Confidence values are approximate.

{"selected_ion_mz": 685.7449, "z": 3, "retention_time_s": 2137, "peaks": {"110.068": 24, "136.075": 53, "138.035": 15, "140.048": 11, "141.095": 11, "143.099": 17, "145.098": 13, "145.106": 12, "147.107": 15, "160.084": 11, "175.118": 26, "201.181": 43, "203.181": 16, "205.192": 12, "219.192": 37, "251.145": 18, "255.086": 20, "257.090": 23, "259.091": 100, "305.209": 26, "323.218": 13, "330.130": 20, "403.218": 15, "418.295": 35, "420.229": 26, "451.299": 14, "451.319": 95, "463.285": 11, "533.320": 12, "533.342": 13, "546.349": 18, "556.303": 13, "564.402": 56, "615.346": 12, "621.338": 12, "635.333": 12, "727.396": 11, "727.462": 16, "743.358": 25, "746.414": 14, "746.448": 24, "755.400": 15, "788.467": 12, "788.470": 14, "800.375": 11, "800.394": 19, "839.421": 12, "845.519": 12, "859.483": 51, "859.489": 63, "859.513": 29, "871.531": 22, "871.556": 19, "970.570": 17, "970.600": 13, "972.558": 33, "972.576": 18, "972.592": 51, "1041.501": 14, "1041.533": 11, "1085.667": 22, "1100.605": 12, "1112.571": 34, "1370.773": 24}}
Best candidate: (itraq8)-LQQNALLVGSYLK(itraq8) [0.99]
Formula: C80[13C]14H159N23[15N]2O25 | Theoretical neutral mass: 2054.2349 Da | Precursor mass error: -10.7 ppm | Share of listed intensity explained: 31% | Cleavages seen: 10 of 12 | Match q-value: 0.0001 | Organism: Arachis hypogaea | Precursor neutral mass: 2054.213 Da | Stretches of unproven order: Q3-N4, G9-S10
Peak annotations:
  136.075 imm(Y)
  418.295 b1
  451.319 y1
  533.342 y7-H2O++
  546.349 b2
  564.402 y2
  727.462 y3
  746.448 y11-H2O++
  788.467 b4
  859.489 b5
  871.531 y5
  970.600 y6
  972.576 b6
  1085.667 b7

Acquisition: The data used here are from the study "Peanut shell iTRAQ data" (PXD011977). The material is from Arachis hypogaea. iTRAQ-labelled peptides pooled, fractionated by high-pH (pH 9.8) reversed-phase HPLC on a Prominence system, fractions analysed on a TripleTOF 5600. Recorded for this sample: run type: fraction series; material: shell; extract: high-pH reversed-phase peptide fraction; itraq channels: mixed treatment conditions. Protease: trypsin. MS instrument: TripleTOF 5600.